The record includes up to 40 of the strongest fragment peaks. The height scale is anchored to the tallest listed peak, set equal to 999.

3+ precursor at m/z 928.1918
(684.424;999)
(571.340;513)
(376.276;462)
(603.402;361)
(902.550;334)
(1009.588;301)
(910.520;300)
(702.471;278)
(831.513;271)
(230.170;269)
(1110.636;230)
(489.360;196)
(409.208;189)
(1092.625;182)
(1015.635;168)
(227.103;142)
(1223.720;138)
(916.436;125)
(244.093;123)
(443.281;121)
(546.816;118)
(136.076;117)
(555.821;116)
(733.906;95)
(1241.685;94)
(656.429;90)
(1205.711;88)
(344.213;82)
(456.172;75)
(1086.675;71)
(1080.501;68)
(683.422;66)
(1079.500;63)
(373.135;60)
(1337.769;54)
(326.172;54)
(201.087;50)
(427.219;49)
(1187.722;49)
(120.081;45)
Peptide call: (tmt)-NVQLPEVTINEETALAEVNLK(tmt)
P(correct): 99%
Other candidates: n/a
Modifications: a TMT 6/10/11-plex tag on the N-terminus and a TMT 6/10/11-plex tag on K21 | Theoretical neutral mass: 2781.5530 Da | Precursor mass error: +0.2 ppm | Explained intensity: 84% | Bonds covered: 18 of 20 | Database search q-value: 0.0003 | Organism: Homo sapiens | Observed mass: 2781.554 Da
Annotation: b4 (684.424) | b3 (571.340) | y1 (376.276) | y3 (603.402) | y6 (902.550) | b7 (1009.588) | b6 (910.520) | y4 (702.471) | y5 (831.513) | whole tag (230.170) | b8 (1110.636) | y2 (489.360) | b8-18 (1092.625) | y7 (1015.635) | int(PE) (227.103) | b9 (1223.720) | int(NE) (244.093) | b2 (443.281) | a4 (656.429) | b9-18 (1205.711) | b1 (344.213) | y8 (1086.675) | int(NEE) (373.135) | b10 (1337.769) | int(PEV) (326.172) | int(AE) (201.087) | int(PEVT) (427.219) | y9 (1187.722)

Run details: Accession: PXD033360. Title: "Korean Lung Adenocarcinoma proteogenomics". The material is from Homo sapiens. Experimental condition: material: lung tissue; clinical group: never-smoker lung adenocarcinoma without EGFR or ALK alteration; extract: tryptic peptides, high-pH reversed-phase fraction, global proteome; fraction: 12. Digestion was done with trypsin. Instrument = Q Exactive; fragmentation = HCD.